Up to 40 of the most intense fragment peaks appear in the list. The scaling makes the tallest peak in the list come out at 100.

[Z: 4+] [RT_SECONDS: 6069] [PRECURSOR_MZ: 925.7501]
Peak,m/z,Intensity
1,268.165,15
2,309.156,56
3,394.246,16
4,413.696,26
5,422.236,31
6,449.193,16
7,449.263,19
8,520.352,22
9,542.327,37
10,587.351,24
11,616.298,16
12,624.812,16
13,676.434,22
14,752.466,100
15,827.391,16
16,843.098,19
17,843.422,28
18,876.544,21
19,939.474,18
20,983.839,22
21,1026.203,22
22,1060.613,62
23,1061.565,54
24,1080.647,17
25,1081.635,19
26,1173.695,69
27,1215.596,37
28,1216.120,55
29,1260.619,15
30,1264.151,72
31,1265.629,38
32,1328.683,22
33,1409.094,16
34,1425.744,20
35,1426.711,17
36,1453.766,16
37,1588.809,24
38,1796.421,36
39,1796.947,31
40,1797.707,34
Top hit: KATLQPLPPNLPPVTYMHIYETDGFSLGVFLLK [0.90]
PTMs: none | Formula: C176H271N39O46S | Calculated mass: 3698.9786 Da | Precursor error: -2.0 ppm | Matched intensity: 49% | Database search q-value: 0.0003 | Organism: Homo sapiens | Neutral mass: 3698.971 Da
Fragment assignments: 752.466 is b7+, 1264.151 is y22++, 1173.695 is b11+, 1060.613 is b10+, 309.156 is int. PPN, 542.327 is b5+, 422.236 is int. LPPN, 587.351 is b11++, 1588.809 is y14+, 520.352 is y4+, 676.434 is y6+, 876.544 is y8+, 1425.744 is y13+, 843.098 is y22+++, 1080.647 is y10+

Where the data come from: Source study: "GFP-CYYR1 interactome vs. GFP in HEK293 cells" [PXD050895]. The sample comes from Homo sapiens. Sample details: strain: HEK293; material: cell lysate; extract: GFP-Trap affinity pull-down. The protein sample was treated with trypsin for digestion. Fragmentation by HCD; spectra measured on Q Exactive HF-X.